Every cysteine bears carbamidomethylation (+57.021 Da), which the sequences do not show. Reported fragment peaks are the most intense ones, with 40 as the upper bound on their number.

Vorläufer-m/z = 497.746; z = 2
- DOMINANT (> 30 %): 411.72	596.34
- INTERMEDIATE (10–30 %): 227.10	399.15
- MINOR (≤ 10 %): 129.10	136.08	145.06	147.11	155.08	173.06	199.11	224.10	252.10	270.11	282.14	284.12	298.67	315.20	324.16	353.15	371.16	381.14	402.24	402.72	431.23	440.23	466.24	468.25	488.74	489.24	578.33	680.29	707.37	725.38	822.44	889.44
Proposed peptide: DGPEPPSPAK
Match confidence: almost certain, 99%
Modifications: none
Matched intensity: 93%
Cleavages seen: 7 of 9
Measured neutral mass: 993.477 Da
Order taken from the database: P8-A9
Fragment matches:
147.11 → y1
315.20 → y3
402.24 → y4
596.34 → y6
298.67 → y6++
725.38 → y7
822.44 → y8
411.72 → y8++
440.23 → y9++
173.06 → b2
270.11 → b3
399.15 → b4
680.29 → b7
129.10 → y1-H2O
578.33 → y6-H2O
707.37 → y7-H2O
402.72 → y8-H2O++
431.23 → y9-H2O++
252.10 → b3-H2O
381.14 → b4-H2O
145.06 → a2
371.16 → a4
488.74 → parent-H2O++
155.08 → internal GP
199.11 → internal PE-CO
227.10 → internal PE
282.14 → internal PPS
284.12 → internal GPE
324.16 → internal PEP
489.24 → parent-H2O++ 13C

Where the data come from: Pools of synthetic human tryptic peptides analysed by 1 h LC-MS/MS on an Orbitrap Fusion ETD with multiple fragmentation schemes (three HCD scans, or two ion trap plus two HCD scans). Sample details: run type: standard. The peptide ions were fragmented by HCD. Material: synthetic peptides.